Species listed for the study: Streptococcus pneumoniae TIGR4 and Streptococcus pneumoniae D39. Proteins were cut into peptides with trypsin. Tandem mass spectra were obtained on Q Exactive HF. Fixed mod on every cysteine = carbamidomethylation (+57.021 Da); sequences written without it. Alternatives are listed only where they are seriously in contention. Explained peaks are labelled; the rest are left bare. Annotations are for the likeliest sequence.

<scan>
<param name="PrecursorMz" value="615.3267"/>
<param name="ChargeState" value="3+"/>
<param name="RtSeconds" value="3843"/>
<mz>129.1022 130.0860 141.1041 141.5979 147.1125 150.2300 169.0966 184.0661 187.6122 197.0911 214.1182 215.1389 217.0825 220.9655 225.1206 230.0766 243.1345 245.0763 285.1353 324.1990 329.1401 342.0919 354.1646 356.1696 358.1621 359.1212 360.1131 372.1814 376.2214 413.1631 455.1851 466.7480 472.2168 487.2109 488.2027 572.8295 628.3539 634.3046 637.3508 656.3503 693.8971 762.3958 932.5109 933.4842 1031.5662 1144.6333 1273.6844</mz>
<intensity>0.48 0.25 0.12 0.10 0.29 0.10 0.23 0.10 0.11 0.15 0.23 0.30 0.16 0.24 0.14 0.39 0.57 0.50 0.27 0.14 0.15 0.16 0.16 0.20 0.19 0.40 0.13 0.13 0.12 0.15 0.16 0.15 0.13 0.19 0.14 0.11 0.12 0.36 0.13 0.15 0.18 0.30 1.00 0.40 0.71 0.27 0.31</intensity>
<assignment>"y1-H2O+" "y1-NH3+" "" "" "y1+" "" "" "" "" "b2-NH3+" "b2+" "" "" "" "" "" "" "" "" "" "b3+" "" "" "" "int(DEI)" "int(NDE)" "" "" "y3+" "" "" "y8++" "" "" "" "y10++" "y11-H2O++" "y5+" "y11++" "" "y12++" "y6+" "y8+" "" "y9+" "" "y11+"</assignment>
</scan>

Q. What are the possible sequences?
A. VNDEIEIVGIKEETQK (high)

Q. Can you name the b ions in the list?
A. b2 and b3.

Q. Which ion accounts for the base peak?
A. That's y8+ at m/z 932.5109, in other words the last 8 residues (GIKEETQK), charge 1+.

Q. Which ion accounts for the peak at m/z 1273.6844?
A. The ion observed at m/z 1273.6844 is y11+. It represents the last 11 residues (EIVGIKEETQK), charge 1+.